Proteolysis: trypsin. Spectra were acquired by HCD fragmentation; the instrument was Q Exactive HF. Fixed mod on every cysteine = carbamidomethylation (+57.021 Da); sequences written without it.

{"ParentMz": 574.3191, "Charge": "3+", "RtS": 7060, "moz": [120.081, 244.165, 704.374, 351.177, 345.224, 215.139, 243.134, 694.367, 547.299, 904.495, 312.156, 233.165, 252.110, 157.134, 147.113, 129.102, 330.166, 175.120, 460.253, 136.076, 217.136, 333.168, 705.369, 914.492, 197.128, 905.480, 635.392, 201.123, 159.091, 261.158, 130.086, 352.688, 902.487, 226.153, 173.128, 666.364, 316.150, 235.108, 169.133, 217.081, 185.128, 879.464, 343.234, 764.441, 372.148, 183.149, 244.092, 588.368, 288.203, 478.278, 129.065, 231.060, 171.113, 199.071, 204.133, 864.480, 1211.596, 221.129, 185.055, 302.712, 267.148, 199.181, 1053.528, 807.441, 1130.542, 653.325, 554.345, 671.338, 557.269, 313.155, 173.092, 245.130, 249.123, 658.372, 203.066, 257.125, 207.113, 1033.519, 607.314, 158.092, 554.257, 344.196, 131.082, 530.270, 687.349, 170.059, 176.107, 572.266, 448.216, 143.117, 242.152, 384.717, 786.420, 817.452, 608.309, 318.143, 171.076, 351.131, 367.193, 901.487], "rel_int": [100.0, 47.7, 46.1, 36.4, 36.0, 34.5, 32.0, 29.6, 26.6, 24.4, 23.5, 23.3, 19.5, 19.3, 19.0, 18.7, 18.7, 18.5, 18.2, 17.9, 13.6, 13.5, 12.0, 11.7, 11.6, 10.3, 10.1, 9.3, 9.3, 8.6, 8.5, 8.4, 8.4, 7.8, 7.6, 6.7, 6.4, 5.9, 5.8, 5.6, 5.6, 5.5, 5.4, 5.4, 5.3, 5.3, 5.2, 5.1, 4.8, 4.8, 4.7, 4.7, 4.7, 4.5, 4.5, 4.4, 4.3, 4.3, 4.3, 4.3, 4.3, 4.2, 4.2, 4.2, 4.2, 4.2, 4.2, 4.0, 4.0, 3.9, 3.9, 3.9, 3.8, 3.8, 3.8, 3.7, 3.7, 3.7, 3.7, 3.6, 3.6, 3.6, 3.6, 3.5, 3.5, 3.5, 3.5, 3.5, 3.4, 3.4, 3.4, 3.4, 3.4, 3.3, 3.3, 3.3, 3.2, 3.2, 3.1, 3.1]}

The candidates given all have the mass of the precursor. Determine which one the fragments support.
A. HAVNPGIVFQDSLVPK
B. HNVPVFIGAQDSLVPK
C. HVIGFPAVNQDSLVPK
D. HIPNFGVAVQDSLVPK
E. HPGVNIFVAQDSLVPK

Candidate B. Per candidate, the matched b and y ions number 4 for A, 11 for B, 4 for C, 4 for D and 5 for E.

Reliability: confident, 99%
Peaks accounted for: y1 at 147.113, y2 at 244.165, y3 at 343.234, y6 at 658.372, y9 at 914.492, b2 at 252.110, b3 at 351.177, b5 at 547.299, b6 at 694.367, b7 at 807.441, b8 at 864.480, y1-H2O at 129.102, y1-NH3 at 130.086, y2-H2O at 226.153, y7-H2O^2 at 384.717, b3-H2O at 333.168, b5-NH3 at 530.270, internal-IGA at 242.152, internal-GAQ at 257.125, internal-DSL at 316.150, internal-PVF at 344.196, imm(F) at 120.081